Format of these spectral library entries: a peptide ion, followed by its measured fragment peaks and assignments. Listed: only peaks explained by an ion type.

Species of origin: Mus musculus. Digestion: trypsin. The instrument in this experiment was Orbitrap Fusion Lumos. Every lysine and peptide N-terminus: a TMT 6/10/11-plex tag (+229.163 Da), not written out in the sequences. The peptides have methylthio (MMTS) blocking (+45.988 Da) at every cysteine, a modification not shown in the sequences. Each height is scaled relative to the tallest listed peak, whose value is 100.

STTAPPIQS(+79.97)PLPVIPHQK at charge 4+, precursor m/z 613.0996
169.133[8] "int PV-CO"
183.149[8] "int PI-CO"
197.128[13] "int PV"
211.144[4] "int PI"
230.170[7] "tag ion"
235.119[7] "int PH"
308.197[4] "int PPI"
310.213[7] "int LPV"
321.200[12] "y3++"
369.727[27] "y4++"
376.276[18] "y1"
407.265[3] "int PLPV"
418.250[3] "b2"
426.269[4] "y5++"
436.256[4] "int PPIQ"
491.303[4] "a3"
501.287[7] "b3-H2O"
504.334[20] "y2"
519.297[21] "b3"
524.329[24] "y7++"
562.340[11] "a4"
572.324[8] "b4-H2O"
590.334[100] "b4"
629.397[3] "y9++"
641.393[10] "y3"
663.908[5] "y10-H3PO4++"
687.387[4] "b5"
738.446[63] "y4"
851.529[6] "y5"
869.529[4] "a7"
897.524[9] "b7"
1047.650[12] "y7"
How sure: near certain

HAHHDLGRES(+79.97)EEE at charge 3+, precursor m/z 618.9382
102.055[6] "imm. E"
110.071[74] "imm. H"
148.060[12] "y1"
230.170[19] "tag ion"
253.093[23] "int HD"
259.092[7] "y2-H2O"
288.166[7] "b3++"
339.234[7] "a1"
356.696[16] "b4++"
367.229[34] "b1"
410.271[6] "a2"
414.209[58] "b5++"
438.266[61] "b2"
547.330[37] "a3"
575.325[100] "b3"
586.279[62] "precursor-H3PO4+++"
591.755[32] "y10-H3PO4++"
640.744[7] "y10++"
676.345[7] "b10-H3PO4++"
740.866[11] "b11-H3PO4++"
805.387[12] "b12-H3PO4++"
817.332[18] "y7-H3PO4"
930.416[39] "y8-H3PO4"
1045.443[53] "y9-H3PO4"
1143.419[7] "y9"
1182.503[10] "y10-H3PO4"
How sure: near certain